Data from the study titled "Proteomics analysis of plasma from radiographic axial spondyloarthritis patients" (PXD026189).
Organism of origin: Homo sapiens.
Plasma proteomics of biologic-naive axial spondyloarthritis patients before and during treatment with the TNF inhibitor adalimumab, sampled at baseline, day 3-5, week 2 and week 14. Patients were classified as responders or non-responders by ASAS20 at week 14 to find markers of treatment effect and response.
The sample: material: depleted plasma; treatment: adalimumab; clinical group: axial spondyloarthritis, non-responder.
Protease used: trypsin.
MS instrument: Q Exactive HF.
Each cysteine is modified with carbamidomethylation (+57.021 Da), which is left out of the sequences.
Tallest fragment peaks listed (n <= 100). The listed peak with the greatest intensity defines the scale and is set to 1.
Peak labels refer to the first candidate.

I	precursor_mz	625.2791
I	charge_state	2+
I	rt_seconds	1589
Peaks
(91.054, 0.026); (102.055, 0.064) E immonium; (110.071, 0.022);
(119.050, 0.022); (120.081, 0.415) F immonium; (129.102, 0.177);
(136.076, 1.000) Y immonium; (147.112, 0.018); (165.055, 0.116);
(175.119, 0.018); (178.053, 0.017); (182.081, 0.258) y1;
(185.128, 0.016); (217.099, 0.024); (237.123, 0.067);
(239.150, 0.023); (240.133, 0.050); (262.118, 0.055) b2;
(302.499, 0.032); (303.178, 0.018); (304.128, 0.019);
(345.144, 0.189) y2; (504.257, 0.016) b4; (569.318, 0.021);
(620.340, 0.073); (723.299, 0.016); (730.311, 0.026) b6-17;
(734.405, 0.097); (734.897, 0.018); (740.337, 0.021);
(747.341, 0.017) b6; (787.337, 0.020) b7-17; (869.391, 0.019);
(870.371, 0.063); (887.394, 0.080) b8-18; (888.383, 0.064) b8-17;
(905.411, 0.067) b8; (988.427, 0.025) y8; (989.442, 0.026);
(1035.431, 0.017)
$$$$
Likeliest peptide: FNKNNEGTYY
Match confidence: 0.99
Modified residues: none
Precursor error: +2.0 ppm
Bonds covered: 5 of 9
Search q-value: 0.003
Protein match: Ceruloplasmin (CP, P00450)
Location: 482-491
Precursor neutral mass: 1248.544 Da
Termini: one end was not made by the enzyme